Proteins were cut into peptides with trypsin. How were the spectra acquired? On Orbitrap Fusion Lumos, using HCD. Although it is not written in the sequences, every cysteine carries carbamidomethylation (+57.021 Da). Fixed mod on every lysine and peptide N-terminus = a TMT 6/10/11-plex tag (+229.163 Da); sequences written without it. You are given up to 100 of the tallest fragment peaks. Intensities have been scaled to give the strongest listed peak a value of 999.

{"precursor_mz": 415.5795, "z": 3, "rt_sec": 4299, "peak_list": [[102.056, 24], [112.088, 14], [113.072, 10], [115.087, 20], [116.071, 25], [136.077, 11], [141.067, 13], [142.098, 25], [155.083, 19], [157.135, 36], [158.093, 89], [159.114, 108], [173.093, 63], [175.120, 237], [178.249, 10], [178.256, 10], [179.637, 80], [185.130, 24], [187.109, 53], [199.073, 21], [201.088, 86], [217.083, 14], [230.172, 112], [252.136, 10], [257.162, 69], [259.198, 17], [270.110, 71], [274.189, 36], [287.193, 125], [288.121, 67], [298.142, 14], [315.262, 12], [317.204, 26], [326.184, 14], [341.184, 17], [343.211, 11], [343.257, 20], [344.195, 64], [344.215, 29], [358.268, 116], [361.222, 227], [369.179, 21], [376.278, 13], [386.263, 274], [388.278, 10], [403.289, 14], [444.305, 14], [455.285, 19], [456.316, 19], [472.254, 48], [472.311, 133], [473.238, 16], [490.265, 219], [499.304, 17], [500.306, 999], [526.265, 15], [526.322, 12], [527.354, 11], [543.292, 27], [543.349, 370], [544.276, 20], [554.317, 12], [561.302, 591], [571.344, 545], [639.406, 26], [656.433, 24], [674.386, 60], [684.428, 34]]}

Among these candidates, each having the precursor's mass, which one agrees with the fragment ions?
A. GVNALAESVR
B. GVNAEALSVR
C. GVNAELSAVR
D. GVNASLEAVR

It is A, GVNALAESVR. Tally of matched b and y ions: 11 for A, 8 for B, 7 for C and 7 for D.

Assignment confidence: 99%
Labelled peaks:
ion	m/z
imm E	102.056
imm R-NH3	112.088
int. AL-CO	157.135
y1-NH3	158.093
int. SV-CO	159.114
int. AE-CO	173.093
y1	175.120
int. AL	185.130
int. SV	187.109
int. ES-H2O	199.073
int. AE	201.088
int. ES	217.083
intact tag	230.172
y2-NH3	257.162
a1	259.198
int. AES-H2O	270.110
y2	274.189
b1	287.193
int. AES	288.121
y3-H2O	343.211
y3-NH3	344.195
a2	358.268
y3	361.222
b2	386.263
y4-H2O	472.254
a3	472.311
y4-NH3	473.238
y4	490.265
b3	500.306
y5-H2O	543.292
a4	543.349
y5-NH3	544.276
b4-NH3	554.317
y5	561.302
b4	571.344
a5	656.433
y6	674.386
b5	684.428